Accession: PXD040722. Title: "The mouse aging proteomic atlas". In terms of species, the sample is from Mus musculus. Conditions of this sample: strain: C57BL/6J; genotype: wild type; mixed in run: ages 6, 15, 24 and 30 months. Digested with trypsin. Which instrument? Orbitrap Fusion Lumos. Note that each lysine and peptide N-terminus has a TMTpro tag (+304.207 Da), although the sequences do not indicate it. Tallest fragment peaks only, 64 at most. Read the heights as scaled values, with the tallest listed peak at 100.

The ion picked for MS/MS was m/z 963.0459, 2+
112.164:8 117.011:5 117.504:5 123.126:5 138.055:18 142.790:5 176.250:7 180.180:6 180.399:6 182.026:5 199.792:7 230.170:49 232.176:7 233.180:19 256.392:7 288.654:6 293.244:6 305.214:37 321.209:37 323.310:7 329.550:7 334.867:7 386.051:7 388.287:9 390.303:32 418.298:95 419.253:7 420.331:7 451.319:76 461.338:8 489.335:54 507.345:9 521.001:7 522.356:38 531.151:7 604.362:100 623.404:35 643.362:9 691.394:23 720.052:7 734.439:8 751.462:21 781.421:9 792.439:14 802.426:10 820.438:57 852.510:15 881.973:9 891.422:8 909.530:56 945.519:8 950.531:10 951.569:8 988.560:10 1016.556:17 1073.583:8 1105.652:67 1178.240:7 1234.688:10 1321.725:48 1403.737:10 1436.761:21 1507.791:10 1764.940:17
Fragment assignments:
451.319,y1 +K
522.356,y2 +A
623.404,y3 +T
751.462,y4 +Q
852.510,y5 +T
909.530,y6 +G
1105.652,y8 +PV
1234.688,y9 +E
1321.725,y10 +S
1436.761,y11 +N[+0.9840]
1507.791,y12 +A
418.298,b1 +L
489.335,b2 +A
604.362,b3 +N[+0.9840]
691.394,b4 +S
820.438,b5 +E
1016.556,b7 +PV
1073.583,b8 +G
1403.737,b11 +TQT
734.439,y4-NH3
802.426,b5-H2O
390.303,a1
461.338,a2
792.439,a5
988.560,a7
305.214,cleaved tag
Likeliest peptide: LAN[+0.9840]SEPVGTQTAK
P(correct): 99%
Modified residues: deamidation on N3; Elemental formula: C71[13C]14H143N17[15N]4O28; Theoretical neutral mass: 1924.0763 Da; Precursor mass error: +0.5 ppm; Explained intensity: 70%; Bond coverage: 11 of 12; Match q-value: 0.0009; Source protein: Microtubule-actin cross-linking factor 1, isoforms 6/7 (Macf1, Q69ZZ9); Position in protein: 1289-1301; Protein's organism: Mus musculus; Precursor neutral mass: 1924.077 Da; Order not fixed by the main ion series: P6-V7